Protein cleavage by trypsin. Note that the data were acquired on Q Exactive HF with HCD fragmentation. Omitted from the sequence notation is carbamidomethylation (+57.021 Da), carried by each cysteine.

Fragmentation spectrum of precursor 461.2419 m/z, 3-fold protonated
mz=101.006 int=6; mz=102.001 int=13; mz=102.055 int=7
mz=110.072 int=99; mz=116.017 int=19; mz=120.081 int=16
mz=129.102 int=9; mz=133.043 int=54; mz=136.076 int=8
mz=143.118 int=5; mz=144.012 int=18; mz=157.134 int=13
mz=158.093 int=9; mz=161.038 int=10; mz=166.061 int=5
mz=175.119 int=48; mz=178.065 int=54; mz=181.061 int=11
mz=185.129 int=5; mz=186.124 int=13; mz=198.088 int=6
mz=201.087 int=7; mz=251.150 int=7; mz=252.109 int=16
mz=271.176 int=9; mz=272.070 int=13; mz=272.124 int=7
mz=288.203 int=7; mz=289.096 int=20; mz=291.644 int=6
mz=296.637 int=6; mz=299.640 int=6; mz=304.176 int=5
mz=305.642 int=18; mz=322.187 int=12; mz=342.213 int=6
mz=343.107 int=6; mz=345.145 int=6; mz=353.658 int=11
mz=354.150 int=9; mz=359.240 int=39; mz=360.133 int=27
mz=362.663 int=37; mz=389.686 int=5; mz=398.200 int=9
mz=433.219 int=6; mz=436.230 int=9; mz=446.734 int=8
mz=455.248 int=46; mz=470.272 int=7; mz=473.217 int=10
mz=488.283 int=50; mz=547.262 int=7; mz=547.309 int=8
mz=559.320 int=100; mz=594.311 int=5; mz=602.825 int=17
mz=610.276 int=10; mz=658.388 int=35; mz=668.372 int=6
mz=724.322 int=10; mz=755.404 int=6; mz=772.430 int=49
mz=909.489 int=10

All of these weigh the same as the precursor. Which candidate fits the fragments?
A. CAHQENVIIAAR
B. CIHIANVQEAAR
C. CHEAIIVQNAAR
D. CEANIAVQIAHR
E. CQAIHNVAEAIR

E = CQAIHNVAEAIR.

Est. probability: 99%
Ions assigned:
mz,ion
102.055,imm. E
110.072,imm. H
133.043,a1
157.134,AI-CO internal
158.093,y1-NH3
175.119,y1
185.129,AI internal
201.087,AE internal
251.150,IH internal
252.109,HN internal
271.176,y2-NH3
272.070,b2-NH3
272.124,AEA internal
288.203,y2
289.096,b2
296.637,b5-H2O 2+
305.642,b5 2+
322.187,AIH internal
342.213,y3-NH3
343.107,b3-NH3
353.658,b6-H2O 2+
354.150,b6-NH3 2+
359.240,y3
360.133,b3
362.663,b6 2+
436.230,AIHN internal
446.734,y8-NH3 2+
455.248,y8 2+
470.272,y4-H2O
473.217,b4
488.283,y4
547.309,y10 2+
559.320,y5
602.825,y11-NH3 2+
610.276,b5
658.388,y6
724.322,b6
755.404,y7-NH3
772.430,y7
909.489,y8